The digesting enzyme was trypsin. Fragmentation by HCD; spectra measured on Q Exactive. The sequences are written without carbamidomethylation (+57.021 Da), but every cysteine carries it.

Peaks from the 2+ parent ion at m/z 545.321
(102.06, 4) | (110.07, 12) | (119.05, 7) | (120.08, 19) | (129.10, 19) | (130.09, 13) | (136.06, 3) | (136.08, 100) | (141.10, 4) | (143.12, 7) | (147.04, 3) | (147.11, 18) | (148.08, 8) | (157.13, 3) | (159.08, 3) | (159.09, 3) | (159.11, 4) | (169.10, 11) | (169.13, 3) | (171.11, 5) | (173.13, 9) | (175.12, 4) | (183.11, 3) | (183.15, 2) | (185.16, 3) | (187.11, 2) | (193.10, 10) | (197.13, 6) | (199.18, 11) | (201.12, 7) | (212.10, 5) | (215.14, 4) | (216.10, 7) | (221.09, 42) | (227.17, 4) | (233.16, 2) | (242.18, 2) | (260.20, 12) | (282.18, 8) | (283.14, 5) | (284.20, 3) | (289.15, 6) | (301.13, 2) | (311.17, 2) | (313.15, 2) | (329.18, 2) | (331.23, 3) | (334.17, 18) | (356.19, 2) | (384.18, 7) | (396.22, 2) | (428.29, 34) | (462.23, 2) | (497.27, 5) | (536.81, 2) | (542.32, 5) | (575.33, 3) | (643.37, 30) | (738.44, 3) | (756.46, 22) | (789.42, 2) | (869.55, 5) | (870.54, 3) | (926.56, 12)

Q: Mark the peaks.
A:
y1 +K 147.11
y2 +L 260.20
y3 +A 331.23
y4 +P 428.29
y6 +TN 643.37
y7 +L 756.46
y8 +L 869.55
y9 +G 926.56
b2 +YG 221.09
b3 +L 334.17
y1-H2O 129.10
y1-NH3 130.09
y2-H2O 242.18
y7-H2O 738.44
a2 193.10
p-NH3(2+) 536.81
int(PA-CO) 141.10
int(GL-CO) 143.12
int(PA) 169.10
int(GL) 171.11
int(LT-H2O) 197.13
int(LL-CO) 199.18
int(NP) 212.10
int(LT) 215.14
int(TN) 216.10
int(LL) 227.17
int(PAL) 282.18
int(NPA) 283.14
int(GLL) 284.20
int(LTN-H2O) 311.17
int(TNP) 313.15
int(LTN) 329.18
int(TNPA) 384.18
int(NPAL) 396.22
imm. Y 136.08

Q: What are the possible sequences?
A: YGLLTNPALK (0.99)

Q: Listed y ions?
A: y1, y2, y3, y4, y6, y7, y8 and y9.